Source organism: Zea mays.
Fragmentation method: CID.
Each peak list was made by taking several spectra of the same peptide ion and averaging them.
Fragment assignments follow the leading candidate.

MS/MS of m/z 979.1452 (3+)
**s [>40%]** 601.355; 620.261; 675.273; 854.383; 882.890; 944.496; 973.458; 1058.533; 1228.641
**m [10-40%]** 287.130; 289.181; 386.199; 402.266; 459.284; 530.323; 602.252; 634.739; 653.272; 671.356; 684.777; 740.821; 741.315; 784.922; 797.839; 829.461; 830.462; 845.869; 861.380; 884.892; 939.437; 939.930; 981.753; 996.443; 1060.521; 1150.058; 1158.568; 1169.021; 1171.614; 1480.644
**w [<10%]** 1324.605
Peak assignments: {"289.181": "y3", "402.266": "y4", "459.284": "y5", "530.323": "y6", "601.355": "y7", "829.461": "y9", "944.496": "y10", "1058.533": "y11", "1171.614": "y12", "1228.641": "y13", "671.356": "y14^2", "784.922": "y16^2", "1158.568": "y23^2", "287.130": "b4", "386.199": "b5", "620.261": "b7", "1480.644": "b15", "1150.058": "y23-NH3^2", "602.252": "b7-H2O", "973.458": "precursor-NH3^3"}
Potential peptides: {"SGAAVSM(ox)PGMM(ox)DTVLNLGLNDQ(deam)VAAGLAAK": 0.55, "SGAAVSM(ox)PGM(ox)MDTVLNLGLNDQ(deam)VAAGLAAK": 0.40}